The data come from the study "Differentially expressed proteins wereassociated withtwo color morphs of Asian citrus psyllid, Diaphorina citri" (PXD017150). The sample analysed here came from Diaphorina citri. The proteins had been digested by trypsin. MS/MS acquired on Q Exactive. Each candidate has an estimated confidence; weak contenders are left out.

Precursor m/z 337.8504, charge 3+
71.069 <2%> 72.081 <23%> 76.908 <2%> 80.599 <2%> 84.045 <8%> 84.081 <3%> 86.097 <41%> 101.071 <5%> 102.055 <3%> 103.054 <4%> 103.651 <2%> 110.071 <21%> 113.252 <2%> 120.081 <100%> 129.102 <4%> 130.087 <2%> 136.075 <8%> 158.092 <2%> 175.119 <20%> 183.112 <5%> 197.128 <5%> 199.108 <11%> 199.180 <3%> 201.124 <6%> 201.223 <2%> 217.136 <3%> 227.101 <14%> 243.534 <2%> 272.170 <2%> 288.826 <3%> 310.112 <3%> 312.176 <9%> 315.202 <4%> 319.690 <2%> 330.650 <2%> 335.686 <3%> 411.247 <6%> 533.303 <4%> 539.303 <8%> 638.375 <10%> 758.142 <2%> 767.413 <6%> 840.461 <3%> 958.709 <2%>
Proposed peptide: FPEVQVHR (99%)
Mods: none; Monoisotopic mass: 1010.5298 Da; Share of listed intensity explained: 68%; Bond coverage: 7 of 7; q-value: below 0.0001; Source protein: Fatty acid synthase (LOC113465291, A0A3Q0J0F2); Location: 5-12; Organism: Diaphorina citri; Order not fixed by the main ion series: none
Assigned peaks: immonium V 72.081, immonium E-H2O 84.045, immonium Q 101.071, immonium E 102.055, immonium H 110.071, immonium F 120.081, y1-NH3+ 158.092, y1+ 175.119, PE-CO internal 199.108, a2+ 217.136, PE internal 227.101, y7+++ 288.826, y2+ 312.176, y5++ 319.690, y3+ 411.247, y4+ 539.303, y5+ 638.375, y6+ 767.413